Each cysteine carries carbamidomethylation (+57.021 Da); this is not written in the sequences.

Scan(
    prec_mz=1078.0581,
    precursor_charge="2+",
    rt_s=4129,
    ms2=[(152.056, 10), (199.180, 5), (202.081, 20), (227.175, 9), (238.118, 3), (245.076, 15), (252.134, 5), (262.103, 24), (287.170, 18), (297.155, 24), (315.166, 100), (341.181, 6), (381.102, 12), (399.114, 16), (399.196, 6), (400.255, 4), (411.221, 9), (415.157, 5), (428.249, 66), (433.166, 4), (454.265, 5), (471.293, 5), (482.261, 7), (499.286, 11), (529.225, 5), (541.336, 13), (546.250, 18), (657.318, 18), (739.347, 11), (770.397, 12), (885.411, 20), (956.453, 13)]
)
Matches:
  NSLLIAPMPTASTAQILGNNE (90%)
Chemical formula: C92H155N25O32S; Calculated monoisotopic mass: 2154.0991 Da; Intensity explained: 70%; Source protein: Ribonucleoside-diphosphate reductase large subunit (RRM1, P23921); Precursor neutral mass: 2154.102 Da; Cleavage: one end was not made by the enzyme; Stretches of unproven order: N1-S2, A6-I16, G18-N19, N20-E21
Fragment annotation: [(315.17, "b3"), (428.25, "b4"), (262.10, "y2"), (297.16, "b3-H2O"), (202.08, "b2"), (546.25, "y5"), (287.17, "a3"), (245.08, "y2-NH3"), (541.34, "b5"), (227.18, "int(LL)"), (411.22, "b4-NH3"), (399.20, "int(LGNN)"), (529.23, "y5-NH3"), (415.16, "y4-H2O"), (199.18, "int(LL-CO)"), (433.17, "y4"), (400.26, "a4")]

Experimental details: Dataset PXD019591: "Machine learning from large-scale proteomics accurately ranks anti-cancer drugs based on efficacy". Origin (species): Homo sapiens. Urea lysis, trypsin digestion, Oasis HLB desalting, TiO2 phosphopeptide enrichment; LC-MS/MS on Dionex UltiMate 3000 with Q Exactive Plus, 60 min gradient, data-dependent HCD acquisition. Experimental condition: material: cancer cell line. Proteolysis: trypsin. The instrument used was Q Exactive Plus.